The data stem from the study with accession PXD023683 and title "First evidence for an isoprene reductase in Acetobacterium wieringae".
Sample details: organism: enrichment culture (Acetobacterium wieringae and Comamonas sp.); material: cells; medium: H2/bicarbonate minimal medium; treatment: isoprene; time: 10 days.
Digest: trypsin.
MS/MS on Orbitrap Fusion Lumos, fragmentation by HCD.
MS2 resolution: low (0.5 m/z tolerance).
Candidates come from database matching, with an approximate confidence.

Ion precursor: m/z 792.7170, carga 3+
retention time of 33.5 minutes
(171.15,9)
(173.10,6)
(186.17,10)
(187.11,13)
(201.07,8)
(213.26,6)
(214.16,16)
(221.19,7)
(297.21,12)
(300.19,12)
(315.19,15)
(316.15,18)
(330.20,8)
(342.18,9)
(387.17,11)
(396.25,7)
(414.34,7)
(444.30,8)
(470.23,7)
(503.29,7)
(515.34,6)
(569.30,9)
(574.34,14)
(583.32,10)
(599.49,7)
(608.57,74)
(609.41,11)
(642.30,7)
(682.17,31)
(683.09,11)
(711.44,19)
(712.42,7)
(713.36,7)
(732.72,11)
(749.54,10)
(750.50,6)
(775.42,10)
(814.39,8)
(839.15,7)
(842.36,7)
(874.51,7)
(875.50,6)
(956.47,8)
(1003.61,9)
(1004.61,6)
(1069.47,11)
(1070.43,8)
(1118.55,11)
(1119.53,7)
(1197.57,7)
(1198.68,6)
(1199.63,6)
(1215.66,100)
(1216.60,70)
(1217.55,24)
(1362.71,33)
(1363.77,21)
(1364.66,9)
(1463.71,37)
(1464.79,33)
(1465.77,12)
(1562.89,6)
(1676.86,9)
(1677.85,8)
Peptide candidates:
1. IGEEATVNVTFPDEYHAENLK 99%
Mass error: +0.4 ppm; Share of listed intensity explained: 64%; Order not shown by the fragments: I1-G2, E4-V7, E18-K21
Annotated peaks:
b2	171.15
b3	300.19
y4	503.29
y5	574.34
b6-H2O	583.32
y10-H2O++	599.49
y10++	608.57
y11++	682.17
y6	711.44
y6 isotope	712.42
y12++	732.72
b8	814.39
y14++	839.15
y7	874.51
y8	1003.61
y8 isotope	1004.61
y9	1118.55
y9 isotope	1119.53
y10-H2O	1197.57
y10-H2O isotope	1198.68
y10	1215.66
y10 isotope	1216.60
y11	1362.71
y11 isotope	1363.77
y12	1463.71
y12 isotope	1464.79
y13	1562.89
y14	1676.86
y14 isotope	1677.85